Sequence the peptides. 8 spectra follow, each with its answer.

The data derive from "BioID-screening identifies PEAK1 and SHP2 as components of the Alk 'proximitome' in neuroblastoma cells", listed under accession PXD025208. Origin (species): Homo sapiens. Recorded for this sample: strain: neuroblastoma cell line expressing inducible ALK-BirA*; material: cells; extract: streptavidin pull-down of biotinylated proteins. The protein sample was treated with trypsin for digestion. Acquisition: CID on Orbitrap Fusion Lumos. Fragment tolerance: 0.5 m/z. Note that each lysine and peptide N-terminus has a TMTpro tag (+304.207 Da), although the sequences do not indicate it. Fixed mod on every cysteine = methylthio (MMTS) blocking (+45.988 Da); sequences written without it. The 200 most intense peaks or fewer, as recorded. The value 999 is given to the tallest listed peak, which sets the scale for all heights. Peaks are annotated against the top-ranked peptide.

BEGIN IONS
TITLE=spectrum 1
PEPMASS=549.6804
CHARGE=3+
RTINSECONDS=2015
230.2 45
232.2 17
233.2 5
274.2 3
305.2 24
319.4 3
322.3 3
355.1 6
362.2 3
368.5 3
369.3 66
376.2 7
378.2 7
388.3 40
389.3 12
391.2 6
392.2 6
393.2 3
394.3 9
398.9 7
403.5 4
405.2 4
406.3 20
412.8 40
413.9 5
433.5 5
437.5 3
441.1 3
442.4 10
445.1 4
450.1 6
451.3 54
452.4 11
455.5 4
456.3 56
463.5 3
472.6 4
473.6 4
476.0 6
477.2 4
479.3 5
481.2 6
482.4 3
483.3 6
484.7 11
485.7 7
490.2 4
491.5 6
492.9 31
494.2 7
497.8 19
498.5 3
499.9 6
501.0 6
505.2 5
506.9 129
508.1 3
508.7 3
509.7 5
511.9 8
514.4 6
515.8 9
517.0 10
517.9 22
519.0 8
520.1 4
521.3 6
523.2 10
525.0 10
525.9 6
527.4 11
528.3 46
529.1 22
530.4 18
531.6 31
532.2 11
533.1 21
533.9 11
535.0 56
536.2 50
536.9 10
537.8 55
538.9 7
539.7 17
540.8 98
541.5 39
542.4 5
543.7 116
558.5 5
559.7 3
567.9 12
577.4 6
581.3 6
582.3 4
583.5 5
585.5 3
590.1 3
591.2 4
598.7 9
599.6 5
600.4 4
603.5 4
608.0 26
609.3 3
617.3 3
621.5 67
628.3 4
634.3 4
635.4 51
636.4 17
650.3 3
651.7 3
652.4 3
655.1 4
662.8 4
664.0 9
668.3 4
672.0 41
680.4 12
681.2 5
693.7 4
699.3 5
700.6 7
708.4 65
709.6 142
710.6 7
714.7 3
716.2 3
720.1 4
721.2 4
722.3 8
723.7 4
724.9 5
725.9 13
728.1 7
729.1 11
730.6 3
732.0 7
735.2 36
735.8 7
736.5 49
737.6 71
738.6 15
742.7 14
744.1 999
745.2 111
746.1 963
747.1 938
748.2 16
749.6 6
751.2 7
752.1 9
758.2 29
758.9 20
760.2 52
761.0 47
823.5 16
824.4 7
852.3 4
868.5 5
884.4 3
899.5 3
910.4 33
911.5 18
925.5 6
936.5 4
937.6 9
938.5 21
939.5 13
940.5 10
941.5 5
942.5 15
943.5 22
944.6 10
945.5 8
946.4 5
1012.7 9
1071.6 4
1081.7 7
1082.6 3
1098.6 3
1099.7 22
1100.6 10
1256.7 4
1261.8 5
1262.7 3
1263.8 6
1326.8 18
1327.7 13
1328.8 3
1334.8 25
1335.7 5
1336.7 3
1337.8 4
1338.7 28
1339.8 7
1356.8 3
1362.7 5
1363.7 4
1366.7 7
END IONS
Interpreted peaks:
451.3  y1+
635.4  y3+
736.5  y4+
910.4  y6+
737.6  b1+
506.9  b4++
1099.7  b5+
541.5  b5-H2O++
709.6  a1+
543.7  precursor-H2O+++
452.4  y1+ iso1
636.4  y3+ iso1
738.6  b1+ iso1
911.5  y6+ iso1
1100.6  b5+ iso1
Candidates, best first: {"KSSTSPK": 0.90}
Share of listed intensity explained: 13%

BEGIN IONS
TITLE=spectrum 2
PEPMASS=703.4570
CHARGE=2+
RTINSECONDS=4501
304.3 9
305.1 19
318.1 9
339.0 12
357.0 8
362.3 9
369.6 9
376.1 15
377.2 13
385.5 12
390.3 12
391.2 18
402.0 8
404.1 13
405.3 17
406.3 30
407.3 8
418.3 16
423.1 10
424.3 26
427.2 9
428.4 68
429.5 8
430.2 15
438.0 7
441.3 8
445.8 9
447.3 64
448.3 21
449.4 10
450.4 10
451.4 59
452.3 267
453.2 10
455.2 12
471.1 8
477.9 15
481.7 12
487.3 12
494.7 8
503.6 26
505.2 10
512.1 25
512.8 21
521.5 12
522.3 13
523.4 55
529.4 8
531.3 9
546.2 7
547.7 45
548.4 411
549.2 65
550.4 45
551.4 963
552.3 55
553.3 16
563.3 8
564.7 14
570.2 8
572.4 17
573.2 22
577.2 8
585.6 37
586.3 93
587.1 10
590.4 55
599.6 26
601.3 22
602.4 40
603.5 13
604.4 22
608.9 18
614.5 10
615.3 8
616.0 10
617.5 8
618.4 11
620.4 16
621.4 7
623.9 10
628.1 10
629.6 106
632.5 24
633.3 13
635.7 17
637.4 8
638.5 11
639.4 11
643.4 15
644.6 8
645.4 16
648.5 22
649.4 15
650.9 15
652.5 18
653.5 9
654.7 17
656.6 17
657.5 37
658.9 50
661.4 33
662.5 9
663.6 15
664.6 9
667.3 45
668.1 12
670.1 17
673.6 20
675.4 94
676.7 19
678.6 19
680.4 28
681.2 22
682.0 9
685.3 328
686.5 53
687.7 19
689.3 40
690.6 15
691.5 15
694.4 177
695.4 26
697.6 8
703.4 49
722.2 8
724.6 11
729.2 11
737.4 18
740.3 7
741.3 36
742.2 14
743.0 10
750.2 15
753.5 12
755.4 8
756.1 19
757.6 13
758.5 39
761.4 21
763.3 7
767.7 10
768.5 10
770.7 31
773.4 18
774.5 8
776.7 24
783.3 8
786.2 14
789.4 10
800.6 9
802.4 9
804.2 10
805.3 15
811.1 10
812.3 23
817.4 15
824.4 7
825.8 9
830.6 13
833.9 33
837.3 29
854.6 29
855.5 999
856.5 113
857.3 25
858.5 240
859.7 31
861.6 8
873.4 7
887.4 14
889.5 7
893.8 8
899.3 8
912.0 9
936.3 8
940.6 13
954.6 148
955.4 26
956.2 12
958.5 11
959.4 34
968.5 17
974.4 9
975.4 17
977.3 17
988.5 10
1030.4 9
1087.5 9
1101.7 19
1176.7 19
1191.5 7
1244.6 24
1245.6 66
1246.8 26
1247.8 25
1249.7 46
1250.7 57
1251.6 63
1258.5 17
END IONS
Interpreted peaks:
451.4  y1+
548.4  y2+
661.4  y3+
758.5  y4+
855.5  y5+
954.6  y6+
452.3  b1+
551.4  b2+
648.5  b3+
858.5  b5+
424.3  a1+
523.4  a2+
694.4  precursor-H2O++
453.2  b1+ iso1
549.2  y2+ iso1
552.3  b2+ iso1
662.5  y3+ iso1
856.5  y5+ iso1
859.7  b5+ iso1
Candidates, best first: {"FVPPIPK": 0.98}
Share of listed intensity explained: 50%

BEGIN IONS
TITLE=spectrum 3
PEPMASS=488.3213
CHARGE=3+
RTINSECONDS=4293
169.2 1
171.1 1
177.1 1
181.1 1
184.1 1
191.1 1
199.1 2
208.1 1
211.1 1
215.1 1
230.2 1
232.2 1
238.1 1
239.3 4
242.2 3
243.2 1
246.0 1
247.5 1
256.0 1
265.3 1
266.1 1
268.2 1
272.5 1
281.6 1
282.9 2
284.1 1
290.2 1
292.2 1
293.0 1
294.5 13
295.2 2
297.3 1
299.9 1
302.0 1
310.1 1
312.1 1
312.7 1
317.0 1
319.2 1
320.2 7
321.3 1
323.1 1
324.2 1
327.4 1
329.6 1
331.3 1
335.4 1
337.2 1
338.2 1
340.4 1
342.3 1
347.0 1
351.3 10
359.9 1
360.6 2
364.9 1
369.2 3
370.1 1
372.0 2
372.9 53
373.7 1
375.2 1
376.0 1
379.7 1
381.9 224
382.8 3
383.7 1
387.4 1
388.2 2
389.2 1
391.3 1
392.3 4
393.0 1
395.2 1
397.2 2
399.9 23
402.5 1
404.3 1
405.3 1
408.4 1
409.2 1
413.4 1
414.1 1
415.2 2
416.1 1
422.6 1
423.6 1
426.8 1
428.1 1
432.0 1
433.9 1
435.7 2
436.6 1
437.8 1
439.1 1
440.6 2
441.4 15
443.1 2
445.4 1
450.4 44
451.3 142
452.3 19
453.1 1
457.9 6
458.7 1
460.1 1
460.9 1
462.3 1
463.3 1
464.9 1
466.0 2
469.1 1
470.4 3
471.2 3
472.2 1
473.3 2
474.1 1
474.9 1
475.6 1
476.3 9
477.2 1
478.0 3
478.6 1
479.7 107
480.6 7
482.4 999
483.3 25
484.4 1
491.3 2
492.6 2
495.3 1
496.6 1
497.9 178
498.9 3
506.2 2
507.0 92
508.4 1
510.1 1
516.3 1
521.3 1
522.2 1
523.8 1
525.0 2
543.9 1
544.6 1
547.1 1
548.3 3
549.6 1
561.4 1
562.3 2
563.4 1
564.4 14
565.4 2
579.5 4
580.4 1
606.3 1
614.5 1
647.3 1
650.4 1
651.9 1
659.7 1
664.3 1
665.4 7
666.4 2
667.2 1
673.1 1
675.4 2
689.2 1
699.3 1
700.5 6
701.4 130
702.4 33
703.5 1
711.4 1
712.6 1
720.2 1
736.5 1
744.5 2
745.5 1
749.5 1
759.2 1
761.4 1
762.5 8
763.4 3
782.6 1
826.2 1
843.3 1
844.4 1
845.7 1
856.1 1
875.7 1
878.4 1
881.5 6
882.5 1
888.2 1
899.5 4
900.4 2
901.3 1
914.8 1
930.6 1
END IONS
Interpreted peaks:
451.3  y1+
381.9  y4++
701.4  b4+
399.9  b5++
450.4  b6++
507.0  b7++
372.9  y4-H2O++
497.9  b7-H2O++
482.4  precursor-H2O+++
452.3  y1+ iso1
702.4  b4+ iso1
Candidates, best first: {"SVPLPTLK": 0.90}
Share of listed intensity explained: 82%

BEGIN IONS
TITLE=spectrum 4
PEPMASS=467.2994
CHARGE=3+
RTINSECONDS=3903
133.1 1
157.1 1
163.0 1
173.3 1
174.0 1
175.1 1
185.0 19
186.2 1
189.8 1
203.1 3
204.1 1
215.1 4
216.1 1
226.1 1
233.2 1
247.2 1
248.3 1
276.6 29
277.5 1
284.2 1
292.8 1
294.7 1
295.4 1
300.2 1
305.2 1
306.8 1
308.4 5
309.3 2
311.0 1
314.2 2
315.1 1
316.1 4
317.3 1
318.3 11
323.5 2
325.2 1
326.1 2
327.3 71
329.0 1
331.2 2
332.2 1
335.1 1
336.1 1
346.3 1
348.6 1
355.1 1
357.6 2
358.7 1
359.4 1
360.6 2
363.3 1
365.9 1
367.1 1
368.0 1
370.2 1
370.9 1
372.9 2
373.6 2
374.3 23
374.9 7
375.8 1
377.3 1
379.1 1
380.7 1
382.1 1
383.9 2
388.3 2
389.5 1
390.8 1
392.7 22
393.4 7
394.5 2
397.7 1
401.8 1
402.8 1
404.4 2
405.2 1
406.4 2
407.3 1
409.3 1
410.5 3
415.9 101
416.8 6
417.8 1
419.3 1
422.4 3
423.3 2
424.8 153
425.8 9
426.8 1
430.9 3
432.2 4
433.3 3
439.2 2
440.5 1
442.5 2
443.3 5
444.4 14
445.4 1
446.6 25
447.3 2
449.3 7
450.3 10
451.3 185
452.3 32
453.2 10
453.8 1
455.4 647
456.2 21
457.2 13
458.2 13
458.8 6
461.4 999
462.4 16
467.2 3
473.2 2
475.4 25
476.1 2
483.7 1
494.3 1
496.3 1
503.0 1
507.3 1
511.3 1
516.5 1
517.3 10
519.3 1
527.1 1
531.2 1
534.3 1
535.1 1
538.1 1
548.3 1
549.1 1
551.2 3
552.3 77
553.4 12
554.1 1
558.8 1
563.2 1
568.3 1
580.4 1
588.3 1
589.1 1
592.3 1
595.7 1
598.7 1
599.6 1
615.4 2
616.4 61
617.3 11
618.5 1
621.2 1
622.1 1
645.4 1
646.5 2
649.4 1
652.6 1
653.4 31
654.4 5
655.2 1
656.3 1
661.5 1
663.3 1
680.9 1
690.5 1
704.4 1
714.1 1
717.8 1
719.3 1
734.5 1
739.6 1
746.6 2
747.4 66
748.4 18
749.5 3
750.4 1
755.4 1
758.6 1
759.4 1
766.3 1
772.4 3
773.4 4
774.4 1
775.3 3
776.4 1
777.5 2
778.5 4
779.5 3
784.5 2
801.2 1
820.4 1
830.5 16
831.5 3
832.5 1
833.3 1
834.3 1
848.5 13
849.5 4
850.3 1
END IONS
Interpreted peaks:
451.3  y1+
552.3  y2+
276.6  y2++
653.4  y3+
327.3  y3++
392.7  y4++
616.4  b3+
747.4  b4+
374.3  b4++
424.8  b5++
475.4  b6++
415.9  b5-H2O++
461.4  precursor-H2O+++
452.3  y1+ iso1
553.4  y2+ iso1
617.3  b3+ iso1
654.4  y3+ iso1
748.4  b4+ iso1
Candidates, best first: {"VIVMTTK": 0.99}
Share of listed intensity explained: 64%

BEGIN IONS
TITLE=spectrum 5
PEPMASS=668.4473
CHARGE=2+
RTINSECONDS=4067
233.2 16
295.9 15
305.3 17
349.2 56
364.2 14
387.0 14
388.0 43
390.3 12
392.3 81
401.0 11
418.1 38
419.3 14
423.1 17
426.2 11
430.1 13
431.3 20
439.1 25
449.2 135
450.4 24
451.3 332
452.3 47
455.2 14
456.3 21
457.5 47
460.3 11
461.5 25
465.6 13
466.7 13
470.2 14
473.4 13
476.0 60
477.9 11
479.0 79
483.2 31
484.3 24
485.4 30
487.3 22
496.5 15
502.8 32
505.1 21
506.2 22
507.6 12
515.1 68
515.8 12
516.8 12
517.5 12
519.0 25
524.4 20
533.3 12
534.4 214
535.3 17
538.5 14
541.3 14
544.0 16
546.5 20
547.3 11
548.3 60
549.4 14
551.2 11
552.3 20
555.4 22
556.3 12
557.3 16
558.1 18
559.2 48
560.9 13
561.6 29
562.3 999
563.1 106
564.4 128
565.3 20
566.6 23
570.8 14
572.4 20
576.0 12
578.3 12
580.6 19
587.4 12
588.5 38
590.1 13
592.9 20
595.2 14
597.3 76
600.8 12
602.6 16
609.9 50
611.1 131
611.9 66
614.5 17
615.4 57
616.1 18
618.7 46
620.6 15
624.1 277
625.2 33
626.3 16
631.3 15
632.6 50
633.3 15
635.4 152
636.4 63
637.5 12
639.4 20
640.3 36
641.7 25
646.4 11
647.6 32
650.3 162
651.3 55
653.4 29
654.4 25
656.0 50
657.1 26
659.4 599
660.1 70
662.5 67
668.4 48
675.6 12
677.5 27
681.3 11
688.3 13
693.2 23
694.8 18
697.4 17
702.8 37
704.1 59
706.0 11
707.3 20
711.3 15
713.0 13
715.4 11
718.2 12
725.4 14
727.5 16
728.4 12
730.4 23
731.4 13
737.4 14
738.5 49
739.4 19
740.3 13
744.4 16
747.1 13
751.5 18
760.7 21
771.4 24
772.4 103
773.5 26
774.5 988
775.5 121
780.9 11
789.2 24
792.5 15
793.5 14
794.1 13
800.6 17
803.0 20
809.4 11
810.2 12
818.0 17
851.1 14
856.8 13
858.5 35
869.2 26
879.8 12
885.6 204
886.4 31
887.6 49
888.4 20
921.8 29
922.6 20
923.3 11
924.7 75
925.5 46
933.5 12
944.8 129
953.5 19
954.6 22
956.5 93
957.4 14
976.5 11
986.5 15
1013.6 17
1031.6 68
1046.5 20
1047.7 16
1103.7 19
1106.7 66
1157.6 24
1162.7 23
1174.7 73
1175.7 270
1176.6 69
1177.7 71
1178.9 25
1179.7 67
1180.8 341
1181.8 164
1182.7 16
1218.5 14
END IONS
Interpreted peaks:
451.3  y1+
564.4  y2+
677.5  y3+
774.5  y4+
887.6  y5+
944.8  y6+
392.3  b1+
449.2  b2+
562.3  b3+
772.4  b5+
885.6  b6+
431.3  b2-H2O+
534.4  a3+
450.4  b2+ iso1
452.3  y1+ iso1
565.3  y2+ iso1
773.5  b5+ iso1
775.5  y4+ iso1
886.4  b6+ iso1
888.4  y5+ iso1
Candidates, best first: {"SGIPIIK": 0.99}
Share of listed intensity explained: 36%

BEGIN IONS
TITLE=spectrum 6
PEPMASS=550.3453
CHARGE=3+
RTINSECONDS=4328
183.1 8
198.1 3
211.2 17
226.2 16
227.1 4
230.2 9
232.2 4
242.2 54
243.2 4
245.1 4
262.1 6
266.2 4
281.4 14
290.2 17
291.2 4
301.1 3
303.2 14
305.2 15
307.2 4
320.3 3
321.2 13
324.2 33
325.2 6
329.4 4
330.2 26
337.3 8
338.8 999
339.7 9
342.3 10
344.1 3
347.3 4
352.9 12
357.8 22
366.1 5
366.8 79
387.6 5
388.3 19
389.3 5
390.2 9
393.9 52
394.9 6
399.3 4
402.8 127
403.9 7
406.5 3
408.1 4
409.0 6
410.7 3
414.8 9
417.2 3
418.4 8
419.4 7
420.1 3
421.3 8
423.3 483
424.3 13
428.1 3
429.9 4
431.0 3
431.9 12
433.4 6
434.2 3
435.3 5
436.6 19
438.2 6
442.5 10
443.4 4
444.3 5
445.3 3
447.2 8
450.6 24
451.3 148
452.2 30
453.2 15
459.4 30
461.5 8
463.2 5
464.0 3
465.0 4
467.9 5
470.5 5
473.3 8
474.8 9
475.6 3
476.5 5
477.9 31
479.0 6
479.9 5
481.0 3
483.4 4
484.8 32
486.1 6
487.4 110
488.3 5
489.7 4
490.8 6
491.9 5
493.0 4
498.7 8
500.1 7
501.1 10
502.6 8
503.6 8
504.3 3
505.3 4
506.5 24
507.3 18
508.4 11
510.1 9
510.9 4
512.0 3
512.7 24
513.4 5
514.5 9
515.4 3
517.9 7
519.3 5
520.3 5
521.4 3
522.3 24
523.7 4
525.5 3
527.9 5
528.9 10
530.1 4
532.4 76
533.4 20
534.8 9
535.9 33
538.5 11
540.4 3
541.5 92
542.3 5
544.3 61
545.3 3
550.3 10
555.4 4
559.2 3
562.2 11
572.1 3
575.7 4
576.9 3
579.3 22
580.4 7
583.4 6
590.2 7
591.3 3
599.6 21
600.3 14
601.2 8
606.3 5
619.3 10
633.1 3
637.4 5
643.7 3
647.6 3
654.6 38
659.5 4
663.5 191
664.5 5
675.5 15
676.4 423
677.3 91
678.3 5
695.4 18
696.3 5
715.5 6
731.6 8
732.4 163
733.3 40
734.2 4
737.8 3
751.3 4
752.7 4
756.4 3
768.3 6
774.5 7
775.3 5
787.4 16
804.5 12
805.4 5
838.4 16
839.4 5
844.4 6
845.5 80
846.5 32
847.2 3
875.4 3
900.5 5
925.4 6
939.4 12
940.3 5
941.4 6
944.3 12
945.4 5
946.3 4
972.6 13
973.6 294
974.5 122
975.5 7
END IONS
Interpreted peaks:
451.3  y1+
579.3  y2+
676.4  y3+
338.8  y3++
402.8  y4++
459.4  y5++
532.4  b2+
732.4  b4+
366.8  b4++
845.5  b5+
423.3  b5++
973.6  b6+
487.4  b6++
535.9  b7++
357.8  b4-H2O++
544.3  precursor-H2O+++
452.2  y1+ iso1
533.4  b2+ iso1
580.4  y2+ iso1
677.3  y3+ iso1
733.3  b4+ iso1
846.5  b5+ iso1
974.5  b6+ iso1
Candidates, best first: {"LNSLLQPQK": 0.99}
Share of listed intensity explained: 67%

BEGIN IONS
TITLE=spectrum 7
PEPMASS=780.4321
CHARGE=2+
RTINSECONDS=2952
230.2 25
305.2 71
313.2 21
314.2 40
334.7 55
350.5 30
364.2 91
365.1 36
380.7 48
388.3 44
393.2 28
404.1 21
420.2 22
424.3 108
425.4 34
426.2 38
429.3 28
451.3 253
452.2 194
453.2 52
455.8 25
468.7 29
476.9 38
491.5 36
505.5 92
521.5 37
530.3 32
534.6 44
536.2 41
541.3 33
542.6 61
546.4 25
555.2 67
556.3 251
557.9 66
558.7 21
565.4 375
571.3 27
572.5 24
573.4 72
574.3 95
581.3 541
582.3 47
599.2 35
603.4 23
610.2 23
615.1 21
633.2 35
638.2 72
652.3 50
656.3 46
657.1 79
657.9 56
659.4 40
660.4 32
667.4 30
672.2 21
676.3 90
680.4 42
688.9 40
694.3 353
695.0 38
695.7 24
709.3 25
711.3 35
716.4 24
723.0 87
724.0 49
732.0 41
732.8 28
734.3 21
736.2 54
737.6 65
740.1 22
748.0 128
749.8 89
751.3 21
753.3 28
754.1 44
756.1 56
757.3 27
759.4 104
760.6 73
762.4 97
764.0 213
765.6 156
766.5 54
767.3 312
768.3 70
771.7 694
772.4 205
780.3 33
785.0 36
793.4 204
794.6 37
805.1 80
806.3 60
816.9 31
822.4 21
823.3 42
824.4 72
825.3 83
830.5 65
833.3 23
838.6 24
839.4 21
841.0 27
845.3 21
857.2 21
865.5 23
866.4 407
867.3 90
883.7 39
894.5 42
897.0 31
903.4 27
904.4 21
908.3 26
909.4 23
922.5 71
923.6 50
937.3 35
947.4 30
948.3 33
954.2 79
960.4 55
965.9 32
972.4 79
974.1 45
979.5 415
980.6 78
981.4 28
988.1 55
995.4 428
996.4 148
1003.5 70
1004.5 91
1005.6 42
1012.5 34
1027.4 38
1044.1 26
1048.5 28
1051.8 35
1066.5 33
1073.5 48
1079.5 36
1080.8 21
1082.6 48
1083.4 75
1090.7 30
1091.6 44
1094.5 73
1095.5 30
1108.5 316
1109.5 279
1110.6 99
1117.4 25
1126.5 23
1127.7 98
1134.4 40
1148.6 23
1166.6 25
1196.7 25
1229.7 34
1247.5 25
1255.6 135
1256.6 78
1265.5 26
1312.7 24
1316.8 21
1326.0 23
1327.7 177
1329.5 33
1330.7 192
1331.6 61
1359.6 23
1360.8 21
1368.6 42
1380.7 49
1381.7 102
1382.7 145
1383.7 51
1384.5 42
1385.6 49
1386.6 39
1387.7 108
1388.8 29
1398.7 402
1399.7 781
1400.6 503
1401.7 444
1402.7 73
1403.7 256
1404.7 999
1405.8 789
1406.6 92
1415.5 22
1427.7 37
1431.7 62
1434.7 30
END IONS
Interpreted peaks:
451.3  y1+
565.4  y2+
694.3  y3+
793.4  y4+
922.5  y5+
979.5  y6+
1108.5  y7+
581.3  b2+
767.3  b4+
866.4  b5+
995.4  b6+
1109.5  b7+
676.3  y3-H2O+
424.3  a1+
771.7  precursor-H2O++
772.4  precursor-NH3++
582.3  b2+ iso1
768.3  b4+ iso1
794.6  y4+ iso1
867.3  b5+ iso1
923.6  y5+ iso1
980.6  y6+ iso1
996.4  b6+ iso1
1110.6  b7+ iso1
Candidates, best first: {"FEGEVENK": 0.99}
Share of listed intensity explained: 31%

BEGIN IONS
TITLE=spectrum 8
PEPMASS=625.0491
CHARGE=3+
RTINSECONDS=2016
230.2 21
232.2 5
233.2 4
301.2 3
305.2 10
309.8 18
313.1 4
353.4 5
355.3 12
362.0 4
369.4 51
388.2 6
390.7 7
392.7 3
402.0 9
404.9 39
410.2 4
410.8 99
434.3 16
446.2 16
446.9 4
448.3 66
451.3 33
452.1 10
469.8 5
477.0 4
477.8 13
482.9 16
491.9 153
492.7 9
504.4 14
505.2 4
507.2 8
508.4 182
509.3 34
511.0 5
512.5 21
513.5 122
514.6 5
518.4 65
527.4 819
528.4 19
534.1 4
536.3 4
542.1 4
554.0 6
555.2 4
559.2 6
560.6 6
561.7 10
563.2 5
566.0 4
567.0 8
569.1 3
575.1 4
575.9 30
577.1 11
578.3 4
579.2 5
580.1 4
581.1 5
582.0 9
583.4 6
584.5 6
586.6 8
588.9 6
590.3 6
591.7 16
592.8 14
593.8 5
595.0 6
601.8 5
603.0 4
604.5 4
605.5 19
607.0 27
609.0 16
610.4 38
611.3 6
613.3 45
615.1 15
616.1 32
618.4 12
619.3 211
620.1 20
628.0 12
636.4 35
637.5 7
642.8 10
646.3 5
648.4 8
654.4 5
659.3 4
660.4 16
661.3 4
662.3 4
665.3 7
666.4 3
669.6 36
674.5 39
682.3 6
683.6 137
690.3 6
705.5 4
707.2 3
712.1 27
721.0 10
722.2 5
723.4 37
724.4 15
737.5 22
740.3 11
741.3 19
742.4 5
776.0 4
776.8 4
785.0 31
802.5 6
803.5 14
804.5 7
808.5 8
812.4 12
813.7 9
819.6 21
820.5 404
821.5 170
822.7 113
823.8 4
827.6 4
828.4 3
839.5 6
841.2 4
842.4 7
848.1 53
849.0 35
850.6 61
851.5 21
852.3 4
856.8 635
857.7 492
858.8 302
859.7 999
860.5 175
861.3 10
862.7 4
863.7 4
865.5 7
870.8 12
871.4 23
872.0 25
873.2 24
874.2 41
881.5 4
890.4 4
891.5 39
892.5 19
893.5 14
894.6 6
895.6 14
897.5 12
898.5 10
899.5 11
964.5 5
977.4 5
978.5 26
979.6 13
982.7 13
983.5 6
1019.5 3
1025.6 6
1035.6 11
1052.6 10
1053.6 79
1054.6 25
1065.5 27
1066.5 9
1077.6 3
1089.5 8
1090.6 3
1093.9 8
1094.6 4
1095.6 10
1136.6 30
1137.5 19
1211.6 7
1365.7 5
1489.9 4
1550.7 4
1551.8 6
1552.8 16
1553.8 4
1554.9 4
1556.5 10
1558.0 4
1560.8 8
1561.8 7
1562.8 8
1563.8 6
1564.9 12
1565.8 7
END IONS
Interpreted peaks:
451.3  y1+
508.4  y2+
636.4  y3+
723.4  y4+
820.5  y5+
410.8  y5++
891.5  y6+
978.5  y7+
1065.5  y8+
1136.6  y9+
737.5  b1+
369.4  b1++
404.9  b2++
448.3  b3++
491.9  b4++
1053.6  b5+
527.4  b5++
575.9  b6++
683.6  b8++
712.1  b9++
518.4  b5-H2O++
610.4  b7-H2O++
674.5  b8-H2O++
452.1  y1+ iso1
509.3  y2+ iso1
637.5  y3+ iso1
724.4  y4+ iso1
821.5  y5+ iso1
892.5  y6+ iso1
979.6  y7+ iso1
1054.6  b5+ iso1
1066.5  y8+ iso1
1137.5  y9+ iso1
Candidates, best first: {"KASSAPSQGK": 0.99}
Share of listed intensity explained: 38%